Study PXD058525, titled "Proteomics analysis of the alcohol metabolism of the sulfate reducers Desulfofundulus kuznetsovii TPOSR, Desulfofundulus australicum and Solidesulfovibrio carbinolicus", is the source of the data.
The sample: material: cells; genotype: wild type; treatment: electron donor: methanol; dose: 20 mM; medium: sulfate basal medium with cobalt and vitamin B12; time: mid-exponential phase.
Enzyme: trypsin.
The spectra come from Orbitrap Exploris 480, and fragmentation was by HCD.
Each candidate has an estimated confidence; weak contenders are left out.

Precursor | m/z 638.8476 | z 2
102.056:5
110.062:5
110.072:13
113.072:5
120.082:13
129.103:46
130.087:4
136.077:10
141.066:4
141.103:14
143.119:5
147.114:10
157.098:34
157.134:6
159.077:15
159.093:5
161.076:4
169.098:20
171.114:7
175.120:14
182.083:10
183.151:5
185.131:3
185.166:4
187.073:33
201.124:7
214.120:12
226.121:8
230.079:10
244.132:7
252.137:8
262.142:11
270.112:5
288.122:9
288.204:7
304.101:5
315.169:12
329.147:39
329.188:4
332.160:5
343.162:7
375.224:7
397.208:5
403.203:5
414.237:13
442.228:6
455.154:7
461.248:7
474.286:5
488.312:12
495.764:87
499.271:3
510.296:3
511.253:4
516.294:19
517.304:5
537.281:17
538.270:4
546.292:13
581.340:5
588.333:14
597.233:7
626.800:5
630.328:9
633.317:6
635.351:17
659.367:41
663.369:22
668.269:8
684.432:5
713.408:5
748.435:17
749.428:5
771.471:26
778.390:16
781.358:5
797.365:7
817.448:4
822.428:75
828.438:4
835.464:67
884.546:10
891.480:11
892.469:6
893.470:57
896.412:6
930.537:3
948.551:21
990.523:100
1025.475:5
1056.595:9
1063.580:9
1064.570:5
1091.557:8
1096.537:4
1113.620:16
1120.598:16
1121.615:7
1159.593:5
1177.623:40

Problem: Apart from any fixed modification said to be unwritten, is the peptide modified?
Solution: Yes, it carries oxidation on M8.

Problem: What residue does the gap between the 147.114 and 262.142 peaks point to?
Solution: Difference 115.028, in line with aspartate (D) (residue mass 115.027).

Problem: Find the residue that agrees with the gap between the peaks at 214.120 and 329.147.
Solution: gap=115.027; residue=aspartate (D); residue mass=115.027

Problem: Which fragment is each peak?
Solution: y1 (147.114), y2 (262.142), y3 (375.224), y4 (488.312), y5 (635.351), y6 (748.435), y7 (835.464), y8 (948.551), y9 (1063.580), y10 (1120.598), y11 (1177.623), b2 (157.098), b3 (214.120), b4 (329.147), b5 (442.228), y1-NH3 (130.087), y2-H2O (244.132), y6-CH4SO (684.432), y7-CH4SO (771.471), y7-H2O (817.448), y8-CH4SO (884.546), y8-H2O (930.537), y10-CH4SO (1056.595), y11-CH4SO (1113.620), b6-H2O (511.253), a2 (129.103), a5 (414.237), internal GGD (230.079), internal GGDI (343.162), internal ISIM(+15.99) (461.248)

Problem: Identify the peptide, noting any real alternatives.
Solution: VGGDISIM(+15.99)LLDK - very high, 99%
Another precursor seems to contribute: GETPAYANWLR (2+), giving y1 (175.120), b2 (187.073), b3 (288.122), y2 (288.204), y3 (474.286), y4 (588.333), y5 (659.367), y6 (822.428), y7 (893.470), y8 (990.523)